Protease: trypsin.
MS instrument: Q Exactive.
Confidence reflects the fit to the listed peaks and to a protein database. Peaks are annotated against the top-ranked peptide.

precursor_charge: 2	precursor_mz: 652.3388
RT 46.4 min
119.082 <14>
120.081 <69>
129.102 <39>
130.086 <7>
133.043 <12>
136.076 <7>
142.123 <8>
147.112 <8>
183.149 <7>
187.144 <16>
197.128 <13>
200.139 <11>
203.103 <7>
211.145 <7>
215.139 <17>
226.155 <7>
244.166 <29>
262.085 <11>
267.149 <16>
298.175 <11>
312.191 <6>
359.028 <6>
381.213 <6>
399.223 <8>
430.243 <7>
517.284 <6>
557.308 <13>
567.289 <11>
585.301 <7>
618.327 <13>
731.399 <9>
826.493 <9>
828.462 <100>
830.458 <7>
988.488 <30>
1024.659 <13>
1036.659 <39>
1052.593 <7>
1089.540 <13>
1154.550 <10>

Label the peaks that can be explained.
y1-H2O 129.10; y1-NH3 130.09; imm(C(cam)) 133.04; y1 147.11; internal-PI-CO 183.15; a2 187.14; b2-H2O 197.13; internal-TT 203.10; internal-PI 211.15; b2 215.14; y2-H2O 226.16; y2 244.17; internal-TC(cam) 262.09; b3-H2O 298.18; internal-PIT 312.19; internal-PITS 399.22; y3 430.24; y4 517.28; internal-PITSW 585.30; y5 618.33; y6 731.40; y7 828.46; y8 988.49; y9 1089.54

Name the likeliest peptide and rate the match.
LTTC(cam)PITSWPK [secure]

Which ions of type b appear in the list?
b2.